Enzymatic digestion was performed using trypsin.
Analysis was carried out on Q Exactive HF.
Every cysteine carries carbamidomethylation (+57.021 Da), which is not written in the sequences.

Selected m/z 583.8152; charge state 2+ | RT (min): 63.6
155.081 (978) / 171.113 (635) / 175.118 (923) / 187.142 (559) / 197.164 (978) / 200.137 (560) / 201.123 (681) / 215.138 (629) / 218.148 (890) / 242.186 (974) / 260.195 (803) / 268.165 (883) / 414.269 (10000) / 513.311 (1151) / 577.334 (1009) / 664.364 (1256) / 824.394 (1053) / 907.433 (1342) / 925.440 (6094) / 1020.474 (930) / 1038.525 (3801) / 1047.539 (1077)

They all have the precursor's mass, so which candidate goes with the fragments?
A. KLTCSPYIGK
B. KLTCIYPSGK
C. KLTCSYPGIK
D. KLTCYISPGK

C. b and y ions matched to peaks: 6 for A, 5 for B, 9 for C and 5 for D.

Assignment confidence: 0.99
Labelled peaks: {"155.081": "int(PG)", "171.113": "int(GI)", "187.142": "int(LT-CO)", "215.138": "int(LT)", "242.186": "b2", "260.195": "y2", "268.165": "int(PGI)", "414.269": "y4", "577.334": "y5", "664.364": "y6", "824.394": "y7", "907.433": "b8", "925.440": "y8", "1038.525": "y9"}